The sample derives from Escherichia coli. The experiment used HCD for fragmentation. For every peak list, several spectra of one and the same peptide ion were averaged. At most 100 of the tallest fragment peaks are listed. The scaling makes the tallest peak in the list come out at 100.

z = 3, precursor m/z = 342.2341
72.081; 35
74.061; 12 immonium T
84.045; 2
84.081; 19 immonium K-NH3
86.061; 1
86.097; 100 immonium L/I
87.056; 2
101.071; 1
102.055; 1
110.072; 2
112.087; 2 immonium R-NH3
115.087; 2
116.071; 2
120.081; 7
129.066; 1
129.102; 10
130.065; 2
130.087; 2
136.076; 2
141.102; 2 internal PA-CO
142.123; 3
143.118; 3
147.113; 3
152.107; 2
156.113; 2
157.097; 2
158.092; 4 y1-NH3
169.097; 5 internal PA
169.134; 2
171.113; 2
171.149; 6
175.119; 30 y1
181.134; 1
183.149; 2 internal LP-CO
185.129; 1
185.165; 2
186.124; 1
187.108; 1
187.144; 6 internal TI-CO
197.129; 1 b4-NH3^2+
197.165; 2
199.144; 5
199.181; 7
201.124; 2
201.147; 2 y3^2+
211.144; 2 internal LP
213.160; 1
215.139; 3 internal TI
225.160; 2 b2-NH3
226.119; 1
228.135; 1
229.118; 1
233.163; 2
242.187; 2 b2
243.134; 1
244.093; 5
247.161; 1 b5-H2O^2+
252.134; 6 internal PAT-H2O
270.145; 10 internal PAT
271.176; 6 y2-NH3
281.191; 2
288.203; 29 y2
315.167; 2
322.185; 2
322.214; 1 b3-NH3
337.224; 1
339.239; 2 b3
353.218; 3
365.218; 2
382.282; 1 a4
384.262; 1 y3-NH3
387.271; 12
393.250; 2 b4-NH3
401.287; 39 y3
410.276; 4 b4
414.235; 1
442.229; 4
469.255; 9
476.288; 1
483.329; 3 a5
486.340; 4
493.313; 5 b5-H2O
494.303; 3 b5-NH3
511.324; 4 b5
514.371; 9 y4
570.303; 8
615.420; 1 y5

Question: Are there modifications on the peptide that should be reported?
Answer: The answer is no.

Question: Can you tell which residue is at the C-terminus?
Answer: Arginine, R.

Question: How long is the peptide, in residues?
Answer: The peptide is 9 residues long.

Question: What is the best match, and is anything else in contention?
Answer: KLPATIILR
How sure: high, 99%

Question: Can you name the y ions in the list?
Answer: y1, y2, y3, y4 and y5.

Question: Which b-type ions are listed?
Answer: b2, b3, b4 and b5.